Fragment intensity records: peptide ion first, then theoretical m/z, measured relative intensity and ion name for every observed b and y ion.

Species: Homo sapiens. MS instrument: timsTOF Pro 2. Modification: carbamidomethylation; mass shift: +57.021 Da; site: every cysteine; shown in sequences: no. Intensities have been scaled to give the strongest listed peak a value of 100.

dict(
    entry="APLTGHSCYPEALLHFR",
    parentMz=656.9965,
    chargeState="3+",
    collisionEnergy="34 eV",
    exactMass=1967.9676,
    mz_array=np.array([412.690, 494.221, 572.330, 685.414, 756.452, 844.404, 982.547, 987.435]),
    intensity_array=np.array([61, 53, 44, 38, 86, 100, 42, 35]),
    annotation=["b8 2+", "b9 2+", "y4", "y5", "y6", "y14 2+", "y8", "b9"]
)

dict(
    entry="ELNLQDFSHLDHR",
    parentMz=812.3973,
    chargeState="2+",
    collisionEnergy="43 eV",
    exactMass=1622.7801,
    mz_array=np.array([312.178, 357.177, 470.261, 540.289, 677.348, 764.380, 911.448, 1026.475, 1154.534, 1381.661]),
    intensity_array=np.array([62, 86, 57, 75, 100, 48, 44, 54, 84, 64]),
    annotation=["y2", "b3", "b4", "y4", "y5", "y6", "y7", "y8", "y9", "y11"]
)

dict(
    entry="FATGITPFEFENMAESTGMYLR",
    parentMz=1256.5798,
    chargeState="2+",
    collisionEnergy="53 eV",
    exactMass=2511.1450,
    mz_array=np.array([320.160, 377.182, 490.266, 591.314, 639.328, 688.366, 827.408, 956.451, 1027.488, 1111.546]),
    intensity_array=np.array([44, 46, 68, 100, 41, 53, 51, 40, 29, 51]),
    annotation=["b3", "b4", "b5", "b6", "y5", "b7", "y7", "y8", "y9", "b10"]
)

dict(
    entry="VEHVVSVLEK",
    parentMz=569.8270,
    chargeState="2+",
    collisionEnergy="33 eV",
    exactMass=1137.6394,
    mz_array=np.array([276.155, 366.177, 389.239, 465.246, 488.308, 564.314, 575.340, 651.346, 674.408, 750.414, 773.477, 863.499, 910.536, 992.541, 1039.578]),
    intensity_array=np.array([58, 74, 18, 70, 10, 15, 50, 37, 100, 18, 72, 32, 28, 9, 13]),
    annotation=["y2", "b3", "y3", "b4", "y4", "b5", "y5", "b6", "y6", "b7", "y7", "b8", "y8", "b9", "y9"]
)

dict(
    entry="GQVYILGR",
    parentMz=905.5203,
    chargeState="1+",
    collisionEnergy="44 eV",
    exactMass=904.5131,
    mz_array=np.array([285.156, 448.219, 561.303, 621.372, 674.387, 720.440]),
    intensity_array=np.array([100, 97, 71, 50, 69, 71]),
    annotation=["b3", "b4", "b5", "y5", "b6", "y6"]
)

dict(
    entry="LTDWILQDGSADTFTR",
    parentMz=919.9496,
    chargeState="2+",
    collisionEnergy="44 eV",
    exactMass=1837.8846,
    mz_array=np.array([215.139, 276.167, 330.166, 423.235, 516.245, 524.283, 629.329, 639.310, 710.347, 742.413, 797.379, 854.400, 870.472, 969.427, 985.499, 1042.520, 1097.486, 1200.589, 1210.570, 1323.654, 1624.760]),
    intensity_array=np.array([32, 20, 32, 12, 100, 58, 82, 37, 38, 17, 31, 71, 13, 26, 13, 24, 38, 19, 71, 16, 15]),
    annotation=["b2", "y2", "b3", "y3", "b4", "y4", "b5", "y5", "y6", "b6", "y7", "y8", "b7", "y9", "b8", "b9", "y10", "b11", "y11", "y12", "y14"]
)